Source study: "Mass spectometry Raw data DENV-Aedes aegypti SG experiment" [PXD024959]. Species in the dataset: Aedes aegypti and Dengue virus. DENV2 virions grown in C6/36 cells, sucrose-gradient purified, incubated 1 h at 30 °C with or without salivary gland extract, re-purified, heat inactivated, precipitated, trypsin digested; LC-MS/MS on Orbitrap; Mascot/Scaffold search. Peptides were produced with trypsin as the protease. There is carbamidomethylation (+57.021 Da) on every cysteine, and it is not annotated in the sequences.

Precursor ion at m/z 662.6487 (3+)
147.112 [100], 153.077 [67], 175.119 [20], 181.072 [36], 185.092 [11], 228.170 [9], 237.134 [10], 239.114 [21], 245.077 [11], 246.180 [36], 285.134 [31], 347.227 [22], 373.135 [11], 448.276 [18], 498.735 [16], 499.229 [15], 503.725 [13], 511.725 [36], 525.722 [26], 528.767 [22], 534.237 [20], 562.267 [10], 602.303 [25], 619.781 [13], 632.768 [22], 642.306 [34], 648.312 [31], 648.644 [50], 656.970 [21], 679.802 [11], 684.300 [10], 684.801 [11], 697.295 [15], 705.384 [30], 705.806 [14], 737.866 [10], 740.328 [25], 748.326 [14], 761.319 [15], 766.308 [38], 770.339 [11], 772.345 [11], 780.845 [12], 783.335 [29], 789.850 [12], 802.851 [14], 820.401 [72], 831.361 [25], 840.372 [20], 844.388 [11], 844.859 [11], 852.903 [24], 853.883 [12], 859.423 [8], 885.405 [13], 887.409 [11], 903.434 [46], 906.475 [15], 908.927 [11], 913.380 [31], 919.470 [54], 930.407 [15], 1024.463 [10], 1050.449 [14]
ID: (+43.01)-HTTERDFHVDEQTTVK (confidence 85%) / something else (confidence 15%)
PTMs: carbamylation on the N-terminus | Monoisotopic mass: 1984.9239 Da | Share of listed intensity explained: 63% | Bond coverage: 13 of 15 | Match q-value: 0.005 | Source protein: Alpha-1-antiproteinase (SERPINA1, P34955) | Position in protein: 224-239 | Organism: Bos taurus | Measured neutral mass: 1984.924 Da | Residues the ladder does not order: T3-E4, R5-D6
What each peak is: y(1) (147.112), y(2) (246.180), y(3) (347.227), y(4) (448.276), y(6) (705.384), y(7) (820.401), y(8) (919.470), y(9)^2+ (528.767), y(10)^2+ (602.303), y(12)^2+ (737.866), y(14)^2+ (852.903), y(15)^2+ (903.434), b(1) (181.072), b(6) (783.335), b(7) (930.407), b(8)^2+ (534.237), b(11)^2+ (705.806), y(2)-18 (228.170), y(14)-17^2+ (844.388), b(6)-17 (766.308), b(7)-17 (913.380), b(8)-17^2+ (525.722), b(10)-17^2+ (632.768), b(11)-17^2+ (697.295), b(12)-17^2+ (761.319), a(1) (153.077), p-17^3+ (656.970), int(HV) (237.134), int(DE) (245.077), int(FH) (285.134), int(DEQ) (373.135), int(DFHV) (499.229)